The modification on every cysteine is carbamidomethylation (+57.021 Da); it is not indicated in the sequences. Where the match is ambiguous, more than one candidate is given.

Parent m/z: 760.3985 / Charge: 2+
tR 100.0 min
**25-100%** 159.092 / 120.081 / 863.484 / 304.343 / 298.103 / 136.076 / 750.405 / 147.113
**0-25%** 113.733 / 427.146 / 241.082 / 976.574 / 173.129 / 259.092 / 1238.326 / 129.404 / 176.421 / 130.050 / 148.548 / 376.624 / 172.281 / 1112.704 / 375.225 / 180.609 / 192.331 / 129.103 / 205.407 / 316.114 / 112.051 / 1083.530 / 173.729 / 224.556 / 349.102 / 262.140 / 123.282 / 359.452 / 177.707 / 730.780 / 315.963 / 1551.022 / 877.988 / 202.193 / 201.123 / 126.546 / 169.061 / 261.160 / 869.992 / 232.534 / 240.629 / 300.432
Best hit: EGEEVLLFEVLDK
Confidence: 99%
Alternative assignments: none close
PTMs: none | Chemical formula: C69H110N14O24 | Precursor error: +0.5 ppm | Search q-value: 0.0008 | Measured neutral mass: 1518.782 Da
Labelled peaks: y1 = 147.11; y2 = 262.14; y3 = 375.23; y6 = 750.41; y7 = 863.48; y8 = 976.57; b3 = 316.11; y1-18 = 129.10; b2-18 = 169.06; b3-18 = 298.10; b4-18 = 427.15; immonium F = 120.08

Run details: The peptides result from digestion with trypsin. Note that the instrument was Q Exactive.